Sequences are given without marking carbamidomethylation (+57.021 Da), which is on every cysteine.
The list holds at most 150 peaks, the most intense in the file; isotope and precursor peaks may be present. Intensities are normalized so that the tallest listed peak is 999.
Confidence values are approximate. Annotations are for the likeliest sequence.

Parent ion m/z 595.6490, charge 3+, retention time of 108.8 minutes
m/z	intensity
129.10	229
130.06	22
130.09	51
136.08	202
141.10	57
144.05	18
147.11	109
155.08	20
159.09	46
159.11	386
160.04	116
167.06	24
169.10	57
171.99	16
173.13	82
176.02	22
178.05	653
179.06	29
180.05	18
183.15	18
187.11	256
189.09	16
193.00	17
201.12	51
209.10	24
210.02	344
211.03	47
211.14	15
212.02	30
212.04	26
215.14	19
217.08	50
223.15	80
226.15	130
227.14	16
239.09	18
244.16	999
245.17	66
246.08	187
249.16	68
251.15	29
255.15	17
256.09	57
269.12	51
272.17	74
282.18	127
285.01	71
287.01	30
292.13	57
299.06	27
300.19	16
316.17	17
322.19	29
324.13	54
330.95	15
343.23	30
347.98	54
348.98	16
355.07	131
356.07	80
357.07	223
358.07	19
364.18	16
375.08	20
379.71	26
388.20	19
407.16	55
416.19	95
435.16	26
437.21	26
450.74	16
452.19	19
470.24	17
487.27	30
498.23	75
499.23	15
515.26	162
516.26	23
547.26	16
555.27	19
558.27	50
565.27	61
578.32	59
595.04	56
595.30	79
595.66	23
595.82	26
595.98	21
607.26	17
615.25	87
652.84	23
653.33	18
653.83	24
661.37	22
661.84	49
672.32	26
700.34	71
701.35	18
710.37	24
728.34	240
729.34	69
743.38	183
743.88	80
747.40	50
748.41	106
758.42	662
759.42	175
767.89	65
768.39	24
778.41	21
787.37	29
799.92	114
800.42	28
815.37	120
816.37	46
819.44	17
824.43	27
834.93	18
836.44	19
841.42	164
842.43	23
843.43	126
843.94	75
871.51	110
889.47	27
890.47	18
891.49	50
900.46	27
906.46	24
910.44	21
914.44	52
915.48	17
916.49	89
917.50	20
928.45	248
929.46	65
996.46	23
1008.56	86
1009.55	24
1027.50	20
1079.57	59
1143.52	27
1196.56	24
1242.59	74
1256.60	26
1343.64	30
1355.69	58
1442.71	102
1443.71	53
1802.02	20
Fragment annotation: 147.11 [y1] | 244.16 [y2] | 343.23 [y3] | 661.37 [y6] | 758.42 [y7] | 379.71 [y7(2+)] | 871.51 [y8] | 1008.56 [y9] | 661.84 [y12(2+)] | 743.38 [y13(2+)] | 799.92 [y14(2+)] | 843.43 [y15(2+)] | 187.11 [b2] | 300.19 [b3] | 914.44 [b8] | 1442.71 [b13] | 129.10 [y1-H2O] | 130.09 [y1-NH3] | 226.15 [y2-H2O] | 227.14 [y2-NH3] | 652.84 [y12-H2O(2+)] | 653.33 [y12-NH3(2+)] | 169.10 [b2-H2O] | 282.18 [b3-H2O] | 159.11 [a2] | 269.12 [int. PGN] | 322.19 [int. AHI] | 324.13 [int. DAH] | 407.16 [int. YQD] | 416.19 [int. PGNF] | 437.21 [int. DAHI] | 452.19 [int. QDAH] | 515.26 [int. PGNFV] | 136.08 [immonium Y] | 245.17 [y2 M+1] | 516.26 [int. PGNFV M+1] | 743.88 [y13(2+) M+1] | 759.42 [y7 M+1] | 800.42 [y14(2+) M+1] | 843.94 [y15(2+) M+1] | 1443.71 [b13 M+1]
Best candidate: VSLYQDAHIPGNFVPK [high]
Modified residues: none
Molecular formula: C83H125N21O23
Error: -0.3 ppm
Backbone bonds with an ion: 11 of 15
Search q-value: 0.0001
Precursor neutral mass: 1783.925 Da
Residues whose order the peaks leave open: Q5-A7, G11-F13

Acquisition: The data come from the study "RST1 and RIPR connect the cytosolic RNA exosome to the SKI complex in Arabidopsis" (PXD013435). The sample derives from Arabidopsis thaliana. Flower buds lysed in Tris/NaCl/Triton buffer; anti-GFP (or anti-HA control) magnetic microbead IP on MACS columns; on-bead elution, trypsin digestion; nanoLC-MS/MS on EASY-nLC 1000 with Q Exactive Plus. Recorded for this sample: strain: Col-0; material: flower buds. Proteolytic enzyme: trypsin.